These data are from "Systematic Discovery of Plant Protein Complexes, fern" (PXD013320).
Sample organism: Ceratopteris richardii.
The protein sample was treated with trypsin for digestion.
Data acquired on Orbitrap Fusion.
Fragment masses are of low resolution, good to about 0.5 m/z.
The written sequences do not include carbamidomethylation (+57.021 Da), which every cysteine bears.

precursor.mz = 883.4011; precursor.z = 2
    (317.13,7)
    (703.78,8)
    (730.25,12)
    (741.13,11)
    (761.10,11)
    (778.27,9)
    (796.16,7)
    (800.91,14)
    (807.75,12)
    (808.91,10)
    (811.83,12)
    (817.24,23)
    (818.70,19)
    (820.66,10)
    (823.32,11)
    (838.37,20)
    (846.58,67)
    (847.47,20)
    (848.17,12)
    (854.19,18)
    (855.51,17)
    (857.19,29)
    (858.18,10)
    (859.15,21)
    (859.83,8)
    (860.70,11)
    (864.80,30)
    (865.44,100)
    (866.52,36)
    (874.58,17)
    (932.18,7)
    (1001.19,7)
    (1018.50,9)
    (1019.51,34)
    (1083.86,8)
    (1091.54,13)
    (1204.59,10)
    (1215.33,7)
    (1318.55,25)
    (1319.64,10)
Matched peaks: 1019.51 -> y(9) | 1204.59 -> y(11) | 1318.55 -> y(12) | 761.10 -> y(14)(2+) | 317.13 -> b(3) | 796.16 -> b(15)(2+) | 730.25 -> b(7)-NH3 | 932.18 -> b(9)-NH3 | 817.24 -> y(7) or b(8)-NH3 | 874.58 -> precursor-H2O(2+) | 1319.64 -> y(12) iso1
Candidates, best first:
* MNAMNNASDNASELKR (confidence 99%)
Modified residues: none
Chemical formula: C68H116N24O27S2
Calculated monoisotopic mass: 1764.7883 Da
Precursor mass error: -0.4 ppm
Matched intensity: 23%
Backbone bonds with an ion: 6 of 15
Observed mass: 1764.788 Da